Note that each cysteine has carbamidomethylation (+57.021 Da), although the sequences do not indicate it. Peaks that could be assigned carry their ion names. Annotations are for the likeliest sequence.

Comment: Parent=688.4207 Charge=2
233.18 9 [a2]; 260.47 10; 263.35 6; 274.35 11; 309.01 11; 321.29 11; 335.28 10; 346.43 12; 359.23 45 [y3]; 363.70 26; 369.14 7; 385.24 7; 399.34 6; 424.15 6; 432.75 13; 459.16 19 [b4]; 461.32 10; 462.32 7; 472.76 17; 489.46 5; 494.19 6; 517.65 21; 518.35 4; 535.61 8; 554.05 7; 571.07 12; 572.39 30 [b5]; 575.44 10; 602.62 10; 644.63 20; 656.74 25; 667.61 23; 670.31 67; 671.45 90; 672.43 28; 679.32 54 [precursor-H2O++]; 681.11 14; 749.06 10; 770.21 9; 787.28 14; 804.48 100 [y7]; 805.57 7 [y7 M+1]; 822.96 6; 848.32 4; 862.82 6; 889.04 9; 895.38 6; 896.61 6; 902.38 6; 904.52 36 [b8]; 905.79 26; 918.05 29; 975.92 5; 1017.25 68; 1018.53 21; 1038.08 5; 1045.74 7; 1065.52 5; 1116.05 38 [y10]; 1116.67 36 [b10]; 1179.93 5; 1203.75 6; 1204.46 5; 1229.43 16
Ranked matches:
  (+26.02)-AYVVLGQFLVLK [0.80]
Measured neutral mass: 1374.827 Da

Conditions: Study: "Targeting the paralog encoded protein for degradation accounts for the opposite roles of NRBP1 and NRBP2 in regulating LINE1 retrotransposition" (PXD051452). Sample organism: Homo sapiens. Protein cleavage by trypsin. Fragment masses are of low resolution, good to about 0.5 m/z.